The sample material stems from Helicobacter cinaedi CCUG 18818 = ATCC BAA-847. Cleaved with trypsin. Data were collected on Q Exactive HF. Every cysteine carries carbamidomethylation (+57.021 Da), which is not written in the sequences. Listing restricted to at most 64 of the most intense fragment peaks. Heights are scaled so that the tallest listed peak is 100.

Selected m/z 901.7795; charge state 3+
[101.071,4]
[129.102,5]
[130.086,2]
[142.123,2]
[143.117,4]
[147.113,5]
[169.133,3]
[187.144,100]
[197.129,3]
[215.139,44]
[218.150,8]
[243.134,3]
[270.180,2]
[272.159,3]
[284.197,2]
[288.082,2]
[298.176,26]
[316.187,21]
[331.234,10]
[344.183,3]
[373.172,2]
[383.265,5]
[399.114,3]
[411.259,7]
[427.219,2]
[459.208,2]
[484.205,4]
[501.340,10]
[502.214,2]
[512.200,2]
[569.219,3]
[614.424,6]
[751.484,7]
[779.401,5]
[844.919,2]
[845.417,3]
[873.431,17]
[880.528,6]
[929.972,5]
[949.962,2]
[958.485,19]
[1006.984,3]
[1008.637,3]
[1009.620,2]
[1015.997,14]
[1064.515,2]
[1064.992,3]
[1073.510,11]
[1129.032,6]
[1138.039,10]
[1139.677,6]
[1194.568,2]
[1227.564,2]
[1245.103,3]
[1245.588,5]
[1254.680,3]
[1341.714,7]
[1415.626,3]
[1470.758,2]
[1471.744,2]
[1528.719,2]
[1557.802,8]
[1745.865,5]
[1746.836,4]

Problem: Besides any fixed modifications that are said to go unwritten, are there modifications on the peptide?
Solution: Yes, this peptide has deamidation on N7.

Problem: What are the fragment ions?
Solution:
mz,ion
187.144,a2
215.139,b2
298.176,b3-H2O
316.187,b3
958.485,b9
873.431,y16^2
1015.997,y19^2
1073.510,y20^2
501.340,y5
331.234,y3
1138.039,y21^2
218.150,y2
1557.802,y14
751.484,y7
1341.714,y12
411.259,b4-H2O
1129.032,y21-H2O^2
880.528,y8
614.424,y6
1139.677,y10
779.401,y14^2
929.972,y17^2
147.113,y1
129.102,y1-H2O
1745.865,y16
845.417,y15^2 13C
344.183,internal-TIE
1245.103,y23^2
1254.680,y11
197.129,b2-H2O
1006.984,y19-H2O^2
243.134,internal-IE
1064.992,y20-NH3^2
1064.515,y20-H2O^2
844.919,y15^2
1194.568,y22^2
949.962,y18-NH3^2
130.086,y1-NH3
1470.758,y13
288.082,internal-DN(+0.98)G
284.197,internal-LGI
459.208,internal-TIED

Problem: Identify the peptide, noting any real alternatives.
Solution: TLTIEDN(+0.98)GIGMSESDMKEHLGIIAK (95%)

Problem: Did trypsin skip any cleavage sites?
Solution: 1 (after K17).

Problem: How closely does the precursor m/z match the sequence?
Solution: Expected m/z 901.7787; deviation +0.9 ppm.

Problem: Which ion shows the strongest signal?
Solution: The signal at m/z 187.144 corresponds to a2, namely the first 2 residues (TL), charge 1+, minus CO.

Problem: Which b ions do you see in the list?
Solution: b2, b3 and b9.